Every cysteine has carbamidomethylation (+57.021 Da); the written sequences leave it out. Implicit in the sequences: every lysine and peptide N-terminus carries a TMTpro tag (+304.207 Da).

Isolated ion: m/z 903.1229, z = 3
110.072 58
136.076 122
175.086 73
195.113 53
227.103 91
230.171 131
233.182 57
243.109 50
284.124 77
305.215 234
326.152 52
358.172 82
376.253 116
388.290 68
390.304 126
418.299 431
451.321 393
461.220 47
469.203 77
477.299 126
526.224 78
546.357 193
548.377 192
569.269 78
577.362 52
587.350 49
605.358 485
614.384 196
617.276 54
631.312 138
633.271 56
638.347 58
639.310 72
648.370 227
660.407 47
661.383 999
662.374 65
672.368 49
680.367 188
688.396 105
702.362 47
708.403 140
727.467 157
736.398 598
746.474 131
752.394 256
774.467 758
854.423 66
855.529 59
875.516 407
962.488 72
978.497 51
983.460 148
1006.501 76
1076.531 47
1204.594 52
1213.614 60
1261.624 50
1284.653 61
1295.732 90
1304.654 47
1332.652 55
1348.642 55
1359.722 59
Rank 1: ATQM[Oxidation]PEGGQGAPPM[Oxidation]YQLYK
ID confidence: moderate
Alternative assignments: ATQMPEGGQGAP[Oxidation]PM[Oxidation]YQLYK [very low]; ATQMPEGGQGAPP[Oxidation]M[Oxidation]YQLYK [very low]
Precursor neutral mass: 2706.347 Da
Annotated peaks (first sequence): y1 = 451.321; y2 = 614.384; y3 = 727.467; y4 = 855.529; y8 = 1359.722; y8^2 = 680.367; b1 = 376.253; b2 = 477.299; b3 = 605.358; b4 = 752.394; b6 = 978.497; b11 = 1348.642; y8-CH4SO = 1295.732; y8-CH4SO^2 = 648.370; b3-H2O = 587.350; b4-CH4SO = 688.396; b10-CH4SO = 1213.614; b11-CH4SO = 1284.653; a3 = 577.362; internal-GGQ = 243.109; internal-PEG = 284.124; internal-PEGGQ = 469.203; internal-PEGGQG = 526.224; internal-PPM[Oxidation]YQ = 633.271; imm Y = 136.076; tag ion = 305.215

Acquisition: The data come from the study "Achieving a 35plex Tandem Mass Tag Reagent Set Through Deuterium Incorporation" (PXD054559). The specimen is from Homo sapiens. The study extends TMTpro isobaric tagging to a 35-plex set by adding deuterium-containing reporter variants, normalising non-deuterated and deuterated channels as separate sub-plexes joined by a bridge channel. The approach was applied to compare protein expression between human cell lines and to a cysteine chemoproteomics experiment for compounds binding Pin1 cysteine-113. The sample: material: cells. Protein cleavage by trypsin. Fragmentation | HCD.